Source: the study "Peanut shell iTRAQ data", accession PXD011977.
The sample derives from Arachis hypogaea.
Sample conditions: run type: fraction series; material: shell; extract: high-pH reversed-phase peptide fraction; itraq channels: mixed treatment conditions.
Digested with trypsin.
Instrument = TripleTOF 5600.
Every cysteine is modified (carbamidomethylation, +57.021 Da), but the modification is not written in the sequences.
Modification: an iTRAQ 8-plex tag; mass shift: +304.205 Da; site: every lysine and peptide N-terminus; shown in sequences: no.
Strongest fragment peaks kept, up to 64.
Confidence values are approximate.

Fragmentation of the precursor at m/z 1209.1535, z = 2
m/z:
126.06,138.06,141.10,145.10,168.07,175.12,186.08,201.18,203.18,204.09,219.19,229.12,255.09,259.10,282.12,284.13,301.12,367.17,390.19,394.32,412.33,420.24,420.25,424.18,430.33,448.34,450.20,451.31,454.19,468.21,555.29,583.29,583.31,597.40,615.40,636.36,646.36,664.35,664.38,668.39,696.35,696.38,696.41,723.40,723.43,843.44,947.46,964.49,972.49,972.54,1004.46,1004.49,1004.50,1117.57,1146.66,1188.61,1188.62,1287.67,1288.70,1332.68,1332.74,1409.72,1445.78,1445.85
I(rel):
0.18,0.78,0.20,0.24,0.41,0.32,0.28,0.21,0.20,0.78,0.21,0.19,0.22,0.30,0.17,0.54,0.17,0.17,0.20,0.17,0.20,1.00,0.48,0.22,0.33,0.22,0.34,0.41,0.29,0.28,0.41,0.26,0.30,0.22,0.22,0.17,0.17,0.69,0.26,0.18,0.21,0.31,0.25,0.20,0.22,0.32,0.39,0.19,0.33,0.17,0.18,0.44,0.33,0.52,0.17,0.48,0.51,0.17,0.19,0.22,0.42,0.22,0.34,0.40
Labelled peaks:
- b1, 420.24
- y12, 1332.74
- a2, 555.29
- y13, 1445.78
- b5, 972.49
- b4, 843.44
- y1, 175.12
- b3, 696.38
- b2, 583.31
- y13(2+), 723.40
- a3, 668.39
- y10, 1146.66
Suggested sequence: DYIFELGENVGQTIIFVR
ID confidence: high, 90%
Monoisotopic mass: 2416.2945 Da
Error: -0.9 ppm
Cleavages seen: 8 of 17
Neutral mass: 2416.292 Da
Order taken from the database: G7-E8, N9-V17